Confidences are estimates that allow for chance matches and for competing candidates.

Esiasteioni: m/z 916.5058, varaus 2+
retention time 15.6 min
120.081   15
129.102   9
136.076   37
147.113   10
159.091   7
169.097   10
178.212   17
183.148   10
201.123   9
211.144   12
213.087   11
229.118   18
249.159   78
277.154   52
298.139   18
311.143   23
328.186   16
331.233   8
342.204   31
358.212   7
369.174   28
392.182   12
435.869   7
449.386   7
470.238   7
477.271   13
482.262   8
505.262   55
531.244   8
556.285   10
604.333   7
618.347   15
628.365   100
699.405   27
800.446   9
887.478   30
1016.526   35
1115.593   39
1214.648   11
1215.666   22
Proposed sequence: YIIDIVVESTAPAEALK
Estimated confidence: 0.99
Mass error: -0.5 ppm
Matched intensity: 78%
Bond coverage: 11 of 16
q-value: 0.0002
Measured neutral mass: 1830.997 Da
Order taken from the database: Y1-I2, I3-D4, P12-E14, A15-L16
Peaks accounted for:
120.081   15 (?)
129.102   9 (y(1)-H2O+)
136.076   37 (imm Y)
147.113   10 (y(1)+)
159.091   7 (?)
169.097   10 (internal AP)
178.212   17 (?)
183.148   10 (?)
201.123   9 (internal ID-CO)
211.144   12 (?)
213.087   11 (?)
229.118   18 (internal ID)
249.159   78 (a(2)+)
277.154   52 (b(2)+)
298.139   18 (internal PAE)
311.143   23 (?)
328.186   16 (internal DIV)
331.233   8 (y(3)+)
342.204   31 (internal IID)
358.212   7 (?)
369.174   28 (internal APAE)
392.182   12 (?)
435.869   7 (?)
449.386   7 (?)
470.238   7 (?)
477.271   13 (a(4)+)
482.262   8 (internal PAEAL)
505.262   55 (b(4)+)
531.244   8 (?)
556.285   10 (?)
604.333   7 (?)
618.347   15 (b(5)+)
628.365   100 (y(6)+)
699.405   27 (y(7)+)
800.446   9 (y(8)+)
887.478   30 (y(9)+)
1016.526   35 (y(10)+)
1115.593   39 (y(11)+)
1214.648   11 (y(12)+)
1215.666   22 (?)

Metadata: Cell line proteomes, likely fractionated for deep coverage and in part stable isotope labelled; LC-MS/MS on Orbitrap Fusion Lumos; reprocessed with MaxQuant. The protease used was trypsin. The experiment used Orbitrap Fusion Lumos as its mass spectrometer.